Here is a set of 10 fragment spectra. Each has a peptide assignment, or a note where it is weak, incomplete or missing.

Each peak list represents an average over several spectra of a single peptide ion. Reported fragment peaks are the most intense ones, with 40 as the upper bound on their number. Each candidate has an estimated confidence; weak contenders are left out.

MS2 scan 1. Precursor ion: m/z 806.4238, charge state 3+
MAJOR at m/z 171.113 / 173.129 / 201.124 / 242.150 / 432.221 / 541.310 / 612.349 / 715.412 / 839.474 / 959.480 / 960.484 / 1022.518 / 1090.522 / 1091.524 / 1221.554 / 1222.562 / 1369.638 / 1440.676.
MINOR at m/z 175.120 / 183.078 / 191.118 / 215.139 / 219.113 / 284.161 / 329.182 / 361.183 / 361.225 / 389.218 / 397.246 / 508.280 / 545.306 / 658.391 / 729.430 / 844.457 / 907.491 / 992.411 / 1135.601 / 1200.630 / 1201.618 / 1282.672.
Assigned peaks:
mz,ion
175.120,y1
541.310,y5
612.349,y6
1135.601,y22-H2O++
183.078,b2-H2O
Interpretation: EALMGVMGDKYVVALN[Deamidated]LAPATPR - 0.60 or anything else - 0.40

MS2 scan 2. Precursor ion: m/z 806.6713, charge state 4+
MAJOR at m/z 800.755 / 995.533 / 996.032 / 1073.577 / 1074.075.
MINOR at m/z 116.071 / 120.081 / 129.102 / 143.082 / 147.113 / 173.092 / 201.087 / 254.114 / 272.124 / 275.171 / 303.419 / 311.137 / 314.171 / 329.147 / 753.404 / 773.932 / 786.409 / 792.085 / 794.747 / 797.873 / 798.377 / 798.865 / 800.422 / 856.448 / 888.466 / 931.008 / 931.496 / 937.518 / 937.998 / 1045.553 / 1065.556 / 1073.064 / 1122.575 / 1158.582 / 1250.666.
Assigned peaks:
mz,ion
147.113,y1
856.448,y9
1250.666,y13
773.932,y16++
937.518,y19++
1074.075,y22++
1122.575,y23++
201.087,b2
314.171,b3
129.102,y1-H2O
1065.556,y22-NH3++
173.092,a2
120.081,immonium F
Interpretation: EALFTPLHAPSDAPTEPAKPTPVAGGNPALEK - 0.90

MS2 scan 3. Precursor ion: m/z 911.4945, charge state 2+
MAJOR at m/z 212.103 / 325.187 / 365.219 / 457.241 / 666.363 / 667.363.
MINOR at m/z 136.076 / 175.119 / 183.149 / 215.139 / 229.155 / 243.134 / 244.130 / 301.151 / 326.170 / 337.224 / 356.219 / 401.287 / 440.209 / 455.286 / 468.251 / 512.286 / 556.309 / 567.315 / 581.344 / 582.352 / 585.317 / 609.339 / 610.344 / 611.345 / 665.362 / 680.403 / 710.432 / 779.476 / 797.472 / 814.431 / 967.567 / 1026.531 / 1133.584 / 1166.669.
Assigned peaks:
mz,ion
175.119,y1
585.317,y5
797.472,y7
967.567,y9
1166.669,y11
667.363,y6-NH3
Interpretation: EAEAAALAQGIIVNPAQR - 0.90

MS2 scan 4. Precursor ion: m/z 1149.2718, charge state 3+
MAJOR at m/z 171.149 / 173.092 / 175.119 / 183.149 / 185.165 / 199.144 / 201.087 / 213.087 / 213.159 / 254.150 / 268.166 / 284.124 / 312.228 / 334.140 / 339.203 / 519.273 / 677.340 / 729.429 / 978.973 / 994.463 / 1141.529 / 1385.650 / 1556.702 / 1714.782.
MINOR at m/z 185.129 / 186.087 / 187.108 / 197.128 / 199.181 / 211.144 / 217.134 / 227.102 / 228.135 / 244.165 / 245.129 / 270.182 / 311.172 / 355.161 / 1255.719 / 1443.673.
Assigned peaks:
mz,ion
175.119,y1
519.273,y4
677.340,y6
994.463,y9
1141.529,y10
1385.650,y12
1556.702,y14
1714.782,y16
268.166,a3
312.228,int VVI
Interpretation: E[Glu->pyro-Glu]AISLLRNNRVVILSAGTGNPFFTTDSAAC[Carbamidomethyl]LR - 0.90

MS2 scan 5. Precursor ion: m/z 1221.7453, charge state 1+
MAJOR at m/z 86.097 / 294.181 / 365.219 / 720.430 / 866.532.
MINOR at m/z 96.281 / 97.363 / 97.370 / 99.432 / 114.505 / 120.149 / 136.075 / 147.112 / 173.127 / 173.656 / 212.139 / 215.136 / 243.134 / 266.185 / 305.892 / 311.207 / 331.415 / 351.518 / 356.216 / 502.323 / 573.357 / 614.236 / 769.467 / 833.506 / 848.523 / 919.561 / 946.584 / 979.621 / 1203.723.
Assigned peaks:
mz,ion
147.112,y1
502.323,y4
573.357,y5
769.467,y7
866.532,y8
979.621,y9
243.134,b2
356.216,b3
720.430,b7
833.506,b8
946.584,b9
848.523,y8-H2O
215.136,a2
1203.723,precursor-H2O
294.181,int PPV
365.219,int PPVA
86.097,immonium L/I
Interpretation: ELLPPVALLEK - 0.99

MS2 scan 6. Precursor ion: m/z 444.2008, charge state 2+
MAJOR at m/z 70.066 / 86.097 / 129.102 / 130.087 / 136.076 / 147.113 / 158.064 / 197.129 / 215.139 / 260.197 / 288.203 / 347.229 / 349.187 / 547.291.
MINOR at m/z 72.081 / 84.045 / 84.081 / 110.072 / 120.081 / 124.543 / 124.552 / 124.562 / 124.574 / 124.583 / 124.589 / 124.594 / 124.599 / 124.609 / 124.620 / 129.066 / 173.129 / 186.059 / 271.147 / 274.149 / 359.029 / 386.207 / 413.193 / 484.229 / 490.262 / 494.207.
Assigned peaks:
mz,ion
147.113,y1
260.197,y2
347.229,y3
129.102,y1-H2O
130.087,y1-NH3
547.291,y5-H3PO4
274.149,y5-H3PO4++
215.139,a2
84.045,immonium E-H2O
84.081,immonium K-NH3
86.097,immonium L/I
Interpretation: EIS[Phospho]MSIK - 0.99

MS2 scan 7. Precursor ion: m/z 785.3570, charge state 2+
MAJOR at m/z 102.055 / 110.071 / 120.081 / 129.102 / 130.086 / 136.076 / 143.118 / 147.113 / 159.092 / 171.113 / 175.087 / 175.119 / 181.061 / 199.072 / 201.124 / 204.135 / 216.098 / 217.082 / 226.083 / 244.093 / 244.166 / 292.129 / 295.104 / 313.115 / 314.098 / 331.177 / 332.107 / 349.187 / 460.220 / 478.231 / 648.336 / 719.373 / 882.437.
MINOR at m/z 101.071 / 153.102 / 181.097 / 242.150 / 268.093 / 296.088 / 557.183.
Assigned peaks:
mz,ion
147.113,y1
349.187,y2
478.231,y3
648.336,y5
719.373,y6
882.437,y7
244.093,b2
129.102,y1-H2O
130.086,y1-NH3
331.177,y2-H2O
460.220,y3-H2O
226.083,b2-H2O
313.115,b3-H2O
314.098,b3-NH3
557.183,b5-H2O
102.055,a1
216.098,a2
143.118,int GI-CO
171.113,int GI
199.072,int SE-H2O
217.082,int SE
242.150,int AGI
292.129,int YAG
332.107,int SED
136.076,immonium Y
159.092,immonium W
Interpretation: ENSEDIYAGIEW[Oxidation]K - 0.99

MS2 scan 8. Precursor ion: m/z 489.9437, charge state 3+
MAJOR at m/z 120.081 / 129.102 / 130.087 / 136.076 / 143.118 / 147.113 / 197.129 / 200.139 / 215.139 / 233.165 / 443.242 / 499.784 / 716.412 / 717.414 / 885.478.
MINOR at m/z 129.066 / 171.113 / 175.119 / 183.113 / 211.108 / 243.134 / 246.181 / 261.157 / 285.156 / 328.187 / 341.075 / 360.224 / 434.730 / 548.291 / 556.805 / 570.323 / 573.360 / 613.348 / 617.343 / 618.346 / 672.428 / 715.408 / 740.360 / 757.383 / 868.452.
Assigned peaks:
mz,ion
147.113,y1
261.157,y2
885.478,y7
443.242,y7++
499.784,y8++
556.805,y9++
613.348,y10++
243.134,b2
129.102,y1-H2O
130.087,y1-NH3
868.452,y7-NH3
434.730,y7-NH3++
548.291,y9-NH3++
215.139,a2
Interpretation: EILNLPERELNK - 0.99

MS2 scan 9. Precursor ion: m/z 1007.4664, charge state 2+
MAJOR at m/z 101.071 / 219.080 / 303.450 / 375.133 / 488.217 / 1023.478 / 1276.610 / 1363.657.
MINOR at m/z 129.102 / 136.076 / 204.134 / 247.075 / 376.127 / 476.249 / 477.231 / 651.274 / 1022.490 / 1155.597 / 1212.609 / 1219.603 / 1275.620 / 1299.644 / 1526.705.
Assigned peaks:
mz,ion
204.134,y2
477.231,y5
1023.478,y10
1219.603,y12
1276.610,y13
1363.657,y14
1526.705,y15
247.075,b2
375.133,b3
488.217,b4
651.274,b5
129.102,y1-H2O
1155.597,y12-CH4SO
1212.609,y13-CH4SO
1299.644,y14-CH4SO
219.080,a2
101.071,immonium Q
136.076,immonium Y
Interpretation: DMQLYSGPVGM[Oxidation]QTLSN[Deamidated]AGK - 0.98

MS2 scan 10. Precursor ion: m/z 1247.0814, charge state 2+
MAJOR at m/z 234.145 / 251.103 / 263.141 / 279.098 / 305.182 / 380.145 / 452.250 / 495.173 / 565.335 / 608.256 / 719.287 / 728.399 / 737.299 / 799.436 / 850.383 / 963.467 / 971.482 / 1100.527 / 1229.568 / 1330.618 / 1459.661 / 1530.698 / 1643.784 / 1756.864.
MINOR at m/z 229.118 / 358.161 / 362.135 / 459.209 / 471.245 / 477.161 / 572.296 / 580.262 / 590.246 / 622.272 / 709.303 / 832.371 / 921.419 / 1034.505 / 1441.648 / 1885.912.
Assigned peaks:
mz,ion
234.145,y2
305.182,y3
452.250,y4
565.335,y5
728.399,y6
799.436,y7
971.482,y9
1100.527,y10
1229.568,y11
1330.618,y12
1459.661,y13
1530.698,y14
1643.784,y15
1756.864,y16
1885.912,y17
279.098,b2
380.145,b3
495.173,b4
608.256,b5
737.299,b6
850.383,b7
963.467,b8
1034.505,b9
1441.648,y13-H2O
362.135,b3-H2O
477.161,b4-H2O
590.246,b5-H2O
719.287,b6-H2O
832.371,b7-H2O
251.103,a2
580.262,a5
709.303,a6
229.118,int DL
358.161,int DLE
459.209,int TDLE
471.245,int DLEI
Interpretation: DYTDLEILAETEEGDAYLFASK - 0.99

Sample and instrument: The sample was obtained from Escherichia coli. Ions fragmented via HCD.